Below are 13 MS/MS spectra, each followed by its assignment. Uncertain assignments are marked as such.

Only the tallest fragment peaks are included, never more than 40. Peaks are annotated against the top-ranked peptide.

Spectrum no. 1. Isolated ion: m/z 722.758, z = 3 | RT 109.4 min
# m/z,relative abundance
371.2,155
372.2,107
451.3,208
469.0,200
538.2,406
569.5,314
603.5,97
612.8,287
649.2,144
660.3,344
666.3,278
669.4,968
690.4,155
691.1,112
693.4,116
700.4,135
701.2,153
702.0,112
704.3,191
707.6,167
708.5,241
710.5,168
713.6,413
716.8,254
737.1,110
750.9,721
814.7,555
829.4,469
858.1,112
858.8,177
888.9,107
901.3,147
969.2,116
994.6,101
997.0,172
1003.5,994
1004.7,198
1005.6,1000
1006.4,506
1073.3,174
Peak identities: [(451.3, "y(1)"), (538.2, "y(2)"), (569.5, "b(5)++"), (612.8, "b(6)++"), (660.3, "b(7)-H2O++"), (666.3, "y(3)"), (669.4, "b(7)++"), (716.8, "precursor-H2O+++"), (750.9, "b(8)++"), (814.7, "b(9)++"), (829.4, "y(4)"), (858.8, "b(10)++")]
Likeliest peptide: [TMTpro]-K[TMTpro]AEAESLYQSK[TMTpro]
Certainty: secure, 99%
Bonds covered: 6 of 10
Order not fixed by the main ion series: K1-E5

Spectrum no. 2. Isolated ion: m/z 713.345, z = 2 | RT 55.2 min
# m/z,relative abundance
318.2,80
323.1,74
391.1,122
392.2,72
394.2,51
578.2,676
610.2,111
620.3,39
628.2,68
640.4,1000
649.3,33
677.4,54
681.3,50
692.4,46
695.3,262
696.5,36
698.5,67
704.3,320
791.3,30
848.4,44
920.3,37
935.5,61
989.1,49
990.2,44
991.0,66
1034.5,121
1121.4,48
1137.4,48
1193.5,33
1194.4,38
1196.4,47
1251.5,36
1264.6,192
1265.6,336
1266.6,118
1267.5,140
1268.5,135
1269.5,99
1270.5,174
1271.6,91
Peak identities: [(578.2, "y(5)"), (620.3, "b(5)"), (677.4, "b(6)"), (692.4, "y(7)"), (704.3, "precursor-H2O++"), (848.4, "b(9)"), (920.3, "y(11)"), (935.5, "b(10)"), (1034.5, "y(13)"), (1137.4, "b(11)"), (1194.4, "b(12)"), (1251.5, "b(13)")]
Likeliest peptide: [TMTpro]-SGGGGGGGGSW[Oxidation]GGR
Certainty: favoured, 75%
Competing matches: something else (outside chance, 25%)

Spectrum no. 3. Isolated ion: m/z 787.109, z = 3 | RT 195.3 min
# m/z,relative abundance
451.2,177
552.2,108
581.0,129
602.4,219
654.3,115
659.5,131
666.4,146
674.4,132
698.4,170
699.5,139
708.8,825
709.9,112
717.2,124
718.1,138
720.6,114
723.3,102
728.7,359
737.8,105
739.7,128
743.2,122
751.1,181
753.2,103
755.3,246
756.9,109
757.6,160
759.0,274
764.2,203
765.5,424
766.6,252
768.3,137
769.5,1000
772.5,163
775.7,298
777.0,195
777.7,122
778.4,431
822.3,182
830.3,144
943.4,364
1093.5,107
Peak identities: [(602.4, "b(9)++"), (659.5, "b(10)++"), (708.8, "b(11)++"), (717.2, "y(6)"), (728.7, "y(13)++"), (765.5, "b(12)++"), (769.5, "y(14)-H2O++"), (778.4, "y(14)++"), (822.3, "b(13)++"), (830.3, "y(7)"), (943.4, "y(8) or b(15)++"), (1093.5, "b(18)++")]
Likeliest peptide: [TMTpro]-ILTATVDNANVLLQ[Deamidated]IDNAR
Certainty: uncertain, 55%
Competing matches: [TMTpro]-ILTATVDNANVLLQIDN[Deamidated]AR (outside chance, 30%); something else (outside chance, 15%)
Localization is not certain.

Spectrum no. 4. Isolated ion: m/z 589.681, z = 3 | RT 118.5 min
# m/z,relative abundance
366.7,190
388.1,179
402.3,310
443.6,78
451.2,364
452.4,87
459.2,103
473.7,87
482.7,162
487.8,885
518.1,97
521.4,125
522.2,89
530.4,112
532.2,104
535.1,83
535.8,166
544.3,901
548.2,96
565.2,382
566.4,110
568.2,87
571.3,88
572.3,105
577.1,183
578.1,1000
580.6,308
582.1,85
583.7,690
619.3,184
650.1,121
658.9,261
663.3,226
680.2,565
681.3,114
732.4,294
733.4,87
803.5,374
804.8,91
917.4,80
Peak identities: [(402.3, "b(5)++"), (451.2, "y(1)"), (452.4, "y(1) iso1"), (459.2, "b(6)++"), (482.7, "y(6)++"), (487.8, "b(7)++"), (518.1, "y(7)++"), (544.3, "b(8)++"), (565.2, "y(2)"), (566.4, "y(2) iso1"), (583.7, "precursor-H2O+++"), (619.3, "b(3)"), (658.9, "b(10)++"), (663.3, "y(3)-NH3"), (680.2, "y(3)"), (681.3, "y(3) iso1"), (732.4, "b(4)"), (733.4, "b(4) iso1"), (803.5, "b(5)"), (917.4, "b(6)")]
Likeliest peptide: [TMTpro]-SQVLANGLDNK[TMTpro]
Certainty: secure, 99%
Bonds covered: 8 of 10
Order not fixed by the main ion series: S1-V3

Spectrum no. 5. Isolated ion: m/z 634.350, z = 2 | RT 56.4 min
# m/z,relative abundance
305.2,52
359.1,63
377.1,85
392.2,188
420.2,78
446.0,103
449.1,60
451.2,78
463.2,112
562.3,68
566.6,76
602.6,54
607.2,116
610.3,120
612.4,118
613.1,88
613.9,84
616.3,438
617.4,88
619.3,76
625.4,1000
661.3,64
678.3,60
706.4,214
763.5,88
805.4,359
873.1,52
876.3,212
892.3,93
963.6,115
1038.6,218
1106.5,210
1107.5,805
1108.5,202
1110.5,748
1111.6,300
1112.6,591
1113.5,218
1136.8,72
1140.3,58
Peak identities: [(359.1, "y(4)-NH3"), (392.2, "b(1)"), (449.1, "b(2)"), (463.2, "y(5)"), (562.3, "y(6)"), (607.2, "b(4)"), (625.4, "precursor-H2O++"), (661.3, "y(7)"), (678.3, "a(5)"), (706.4, "b(5)"), (805.4, "b(6)"), (876.3, "y(10)"), (892.3, "b(7)")]
Likeliest peptide: [TMTpro]-SGSAVVSGGSR
Certainty: secure, 99%
Bonds covered: 6 of 10
Order not fixed by the main ion series: S3-A4, G8-R11

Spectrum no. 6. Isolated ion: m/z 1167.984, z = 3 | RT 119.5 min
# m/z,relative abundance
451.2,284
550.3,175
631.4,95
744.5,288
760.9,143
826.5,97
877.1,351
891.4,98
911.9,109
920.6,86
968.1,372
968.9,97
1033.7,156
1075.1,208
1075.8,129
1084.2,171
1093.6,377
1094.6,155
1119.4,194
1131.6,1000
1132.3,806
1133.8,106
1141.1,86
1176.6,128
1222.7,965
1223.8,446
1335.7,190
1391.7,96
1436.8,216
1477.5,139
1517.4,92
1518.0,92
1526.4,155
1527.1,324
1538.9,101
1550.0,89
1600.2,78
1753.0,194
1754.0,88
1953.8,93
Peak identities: [(451.2, "y(1)"), (550.3, "y(2)"), (631.4, "b(3)"), (744.5, "b(4)"), (826.5, "y(4)"), (877.1, "b(14)++"), (891.4, "b(5)"), (911.9, "b(15)-H2O++ or b(15)-NH3++"), (920.6, "b(15)++"), (968.1, "b(16)-H2O++"), (1033.7, "b(17)++"), (1075.1, "b(18)-H2O++"), (1084.2, "b(18)++"), (1093.6, "y(7)"), (1094.6, "y(7) iso1"), (1131.6, "b(19)-H2O++"), (1141.1, "b(19)++"), (1176.6, "b(8)"), (1222.7, "y(8)"), (1223.8, "y(8) iso1"), (1335.7, "y(9)"), (1391.7, "b(11)"), (1436.8, "y(10)"), (1517.4, "b(26)-H2O++"), (1526.4, "b(26)++"), (1538.9, "b(12)"), (1550.0, "y(11)"), (1753.0, "b(14)"), (1754.0, "b(14) iso1")]
Likeliest peptide: [TMTpro]-NVLIFDLGGGTFDVSILTIED[Dehydrated]GIFEVK[TMTpro]
Certainty: favoured, 75%
Competing matches: something else (outside chance, 25%)

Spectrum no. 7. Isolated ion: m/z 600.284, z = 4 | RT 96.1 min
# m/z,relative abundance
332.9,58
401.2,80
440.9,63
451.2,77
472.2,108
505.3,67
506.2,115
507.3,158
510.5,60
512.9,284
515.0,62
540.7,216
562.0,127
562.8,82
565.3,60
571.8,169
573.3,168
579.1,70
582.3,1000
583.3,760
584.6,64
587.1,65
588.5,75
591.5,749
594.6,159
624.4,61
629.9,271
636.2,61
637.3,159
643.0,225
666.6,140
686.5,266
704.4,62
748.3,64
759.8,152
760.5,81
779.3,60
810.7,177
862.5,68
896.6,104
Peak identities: [(401.2, "y(3)"), (472.2, "y(4)"), (582.3, "y(5)-H2O"), (629.9, "y(11)++"), (686.5, "y(12)++"), (759.8, "y(13)++ or b(12)-H2O++"), (779.3, "b(5)"), (810.7, "y(14)++"), (896.6, "y(16)++")]
Likeliest peptide: [TMTpro]-STNGDTFLGGEDFDQALLR with a calcium ion in place of two protons (+37.947 Da) (unlocalised)
Certainty: uncertain, 40%
Competing matches: something else (uncertain, 60%)

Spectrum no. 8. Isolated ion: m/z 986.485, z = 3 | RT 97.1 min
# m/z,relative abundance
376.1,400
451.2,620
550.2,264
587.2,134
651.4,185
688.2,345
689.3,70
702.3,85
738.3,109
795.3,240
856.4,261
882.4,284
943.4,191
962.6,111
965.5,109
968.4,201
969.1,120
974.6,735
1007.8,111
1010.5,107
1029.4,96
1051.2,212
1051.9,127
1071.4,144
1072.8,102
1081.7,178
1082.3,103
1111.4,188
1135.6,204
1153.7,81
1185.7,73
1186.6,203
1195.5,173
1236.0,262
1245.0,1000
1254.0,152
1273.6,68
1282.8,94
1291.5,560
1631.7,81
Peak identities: [(376.1, "b(1)"), (451.2, "y(1)"), (550.2, "y(2)"), (587.2, "b(3)"), (651.4, "y(3)"), (688.2, "b(4)"), (689.3, "b(4) iso1"), (738.3, "y(4)"), (795.3, "y(5)"), (856.4, "b(6)"), (882.4, "y(6)"), (943.4, "b(7)"), (965.5, "b(18)-H2O++"), (974.6, "b(18)++"), (1007.8, "y(18)++"), (1010.5, "y(7)"), (1029.4, "b(19)-H2O++"), (1051.2, "y(19)++"), (1071.4, "b(9)"), (1072.8, "b(20)-H2O++"), (1081.7, "b(20)++"), (1111.4, "y(8)"), (1135.6, "y(21)++"), (1153.7, "b(22)++"), (1195.5, "b(23)-H2O++"), (1245.0, "b(24)-H2O++"), (1254.0, "b(24)++"), (1291.5, "y(24)++")]
Likeliest peptide: [TMTpro]-APNTPASGANGDGSM[Oxidation]SQ[Ammonia-loss]TQSGSTVK[TMTpro]
Certainty: outside chance, 35%
Competing matches: [TMTpro]-APNTPASGAN[Ammonia-loss]GDGSM[Oxidation]SQTQSGSTVK[TMTpro] (outside chance, 25%); something else (uncertain, 40%)
Localization is not certain.

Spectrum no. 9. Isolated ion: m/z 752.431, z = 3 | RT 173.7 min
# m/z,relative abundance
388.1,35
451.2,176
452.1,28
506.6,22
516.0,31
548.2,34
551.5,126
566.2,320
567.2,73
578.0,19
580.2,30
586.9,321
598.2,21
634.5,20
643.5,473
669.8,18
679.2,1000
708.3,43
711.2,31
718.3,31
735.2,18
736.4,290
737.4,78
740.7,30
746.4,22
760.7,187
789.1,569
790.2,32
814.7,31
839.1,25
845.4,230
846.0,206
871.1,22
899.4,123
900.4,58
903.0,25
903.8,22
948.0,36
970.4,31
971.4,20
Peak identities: [(451.2, "y(1)"), (452.1, "y(1) iso1"), (548.2, "y(2)-H2O"), (551.5, "b(8)++"), (566.2, "y(2)"), (567.2, "y(2) iso1"), (586.9, "b(9)++"), (643.5, "b(10)++"), (679.2, "b(11)++ or y(3)"), (718.3, "y(4)-H2O"), (736.4, "y(4)"), (737.4, "y(4) iso1"), (760.7, "b(12)++"), (789.1, "b(13)++"), (845.4, "b(14)++"), (899.4, "y(5)"), (900.4, "y(5) iso1"), (903.0, "b(15)++"), (970.4, "y(6)"), (971.4, "y(6) iso1")]
Likeliest peptide: [TMTpro]-VIN[Deamidated]EPTAAALAYGLDK[TMTpro]
Certainty: favoured, 75%
Competing matches: something else (outside chance, 25%)

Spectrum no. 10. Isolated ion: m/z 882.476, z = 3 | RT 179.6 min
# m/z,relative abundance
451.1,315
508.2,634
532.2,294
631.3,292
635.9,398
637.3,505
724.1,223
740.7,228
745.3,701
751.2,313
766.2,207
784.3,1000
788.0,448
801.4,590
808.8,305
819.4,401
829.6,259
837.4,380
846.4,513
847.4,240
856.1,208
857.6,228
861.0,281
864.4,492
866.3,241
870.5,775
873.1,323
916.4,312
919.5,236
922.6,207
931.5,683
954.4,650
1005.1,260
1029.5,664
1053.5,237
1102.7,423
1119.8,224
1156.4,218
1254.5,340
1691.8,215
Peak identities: [(451.1, "y(1)"), (508.2, "y(2)"), (532.2, "b(3)"), (631.3, "b(4)"), (635.9, "b(11)-H2O++"), (637.3, "y(3)"), (745.3, "b(13)++"), (766.2, "y(4)-H2O"), (784.3, "y(4)"), (788.0, "b(14)-H2O++"), (801.4, "b(6)"), (808.8, "y(13)++"), (837.4, "b(15)-H2O++"), (846.4, "b(15)++"), (866.3, "y(5)-NH3"), (916.4, "b(7)"), (922.6, "b(17)-H2O++ or y(15)++"), (931.5, "b(17)++"), (954.4, "y(6)"), (1005.1, "b(18)++"), (1029.5, "b(8)"), (1053.5, "y(7)"), (1156.4, "y(8)"), (1691.8, "b(15)")]
Likeliest peptide: [+304.2071]-GAVVGIDLGTTNSCVAVM[+15.9949]EGK[+304.2071]
Certainty: probable, 90%

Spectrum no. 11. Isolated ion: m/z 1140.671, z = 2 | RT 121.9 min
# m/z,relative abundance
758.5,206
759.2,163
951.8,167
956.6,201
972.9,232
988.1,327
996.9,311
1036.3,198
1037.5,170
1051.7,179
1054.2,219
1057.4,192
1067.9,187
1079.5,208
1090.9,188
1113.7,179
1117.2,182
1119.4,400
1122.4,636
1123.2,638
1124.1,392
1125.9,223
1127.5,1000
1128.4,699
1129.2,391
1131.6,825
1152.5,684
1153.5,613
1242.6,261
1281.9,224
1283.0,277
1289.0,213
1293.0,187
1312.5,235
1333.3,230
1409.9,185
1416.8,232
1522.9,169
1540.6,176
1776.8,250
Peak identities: [(758.5, "y(7)"), (1127.5, "y(11)"), (1128.4, "y(11) iso1"), (1152.5, "b(5)"), (1153.5, "b(5) iso1"), (1242.6, "y(12)")]
Likeliest peptide: [TMTpro]-QATK[TMTpro]DAGQISGLNVLR isolated at M+1
Certainty: favoured, 70%
Competing matches: something else (outside chance, 30%)

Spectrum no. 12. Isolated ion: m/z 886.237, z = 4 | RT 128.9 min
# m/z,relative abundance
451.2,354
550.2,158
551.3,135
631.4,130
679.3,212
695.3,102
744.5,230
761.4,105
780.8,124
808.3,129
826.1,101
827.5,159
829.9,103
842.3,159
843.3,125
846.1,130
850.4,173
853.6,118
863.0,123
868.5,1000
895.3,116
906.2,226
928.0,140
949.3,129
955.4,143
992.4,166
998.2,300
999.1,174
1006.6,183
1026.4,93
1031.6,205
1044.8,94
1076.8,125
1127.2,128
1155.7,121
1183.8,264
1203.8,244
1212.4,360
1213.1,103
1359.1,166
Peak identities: [(451.2, "y(1)"), (550.2, "y(2)"), (631.4, "b(3)"), (679.3, "y(3)"), (744.5, "b(4)"), (827.5, "b(13)++"), (895.3, "y(13)++"), (1006.6, "b(6)"), (1183.8, "y(19)++"), (1212.4, "y(20)++"), (1359.1, "b(23)++")]
Likeliest peptide: [TMTpro]-NVLIFDLGGGTFDVSILTIEDGIFEVK[TMTpro], carrying a sodium ion in place of a proton (+21.982 Da) at an undetermined site
Certainty: uncertain, 40%
Competing matches: something else (uncertain, 60%)

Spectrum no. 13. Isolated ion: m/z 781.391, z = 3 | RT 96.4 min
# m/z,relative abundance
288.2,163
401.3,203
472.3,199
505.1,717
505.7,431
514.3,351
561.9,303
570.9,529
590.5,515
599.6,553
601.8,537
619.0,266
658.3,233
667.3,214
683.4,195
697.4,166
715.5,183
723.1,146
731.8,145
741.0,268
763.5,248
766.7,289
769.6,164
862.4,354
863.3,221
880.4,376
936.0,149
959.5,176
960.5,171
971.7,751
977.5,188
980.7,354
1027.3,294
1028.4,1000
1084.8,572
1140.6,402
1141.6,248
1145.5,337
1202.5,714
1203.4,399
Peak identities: [(288.2, "y(2)"), (401.3, "y(3)"), (472.3, "y(4)"), (590.5, "b(9)-H2O++"), (599.6, "b(9)++"), (601.8, "y(11)++"), (619.0, "b(10)-H2O++"), (658.3, "y(12)++"), (683.4, "b(11)++"), (697.4, "y(6)-H2O"), (715.5, "y(6)"), (731.8, "y(13)++ or b(12)-H2O++"), (741.0, "b(12)++"), (862.4, "y(7)"), (880.4, "b(6)"), (936.0, "b(15)++"), (959.5, "y(8)-H2O"), (971.7, "b(16)++"), (977.5, "y(8)"), (1028.4, "b(17)++"), (1084.8, "b(18)++"), (1140.6, "b(8)"), (1141.6, "b(8) iso1"), (1145.5, "y(10)"), (1202.5, "y(11)"), (1203.4, "y(11) iso1")]
Likeliest peptide: [TMTpro]-STNGDTFLGGE[Dehydrated]DFDQALLR
Certainty: favoured, 75%
Competing matches: something else (outside chance, 25%)

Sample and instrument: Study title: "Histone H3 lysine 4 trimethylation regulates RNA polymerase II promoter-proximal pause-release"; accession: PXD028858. The sample material stems from Mus musculus. Cell lysates immunoprecipitated with anti-RNAPII (8WG16) or IgG, on-bead trypsin/LysC digestion, TMTpro labelling, pooled, high-pH reversed-phase fractionation into 4 fractions plus unfractionated; nanoAcquity LC on Orbitrap Fusion Lumos. Experimental condition: strain: E14 embryonic stem cells, DPY30-mAID; material: cells; extract: immunoprecipitate; mixed conditions: vehicle (DMSO) 0 h and auxin 8 h; anti-RNA polymerase II and IgG control pull-downs. The proteins were cleaved with trypsin. Instrument: Orbitrap Fusion Lumos; fragmentation: CID. Fragment m/z values are accurate only to about 0.5.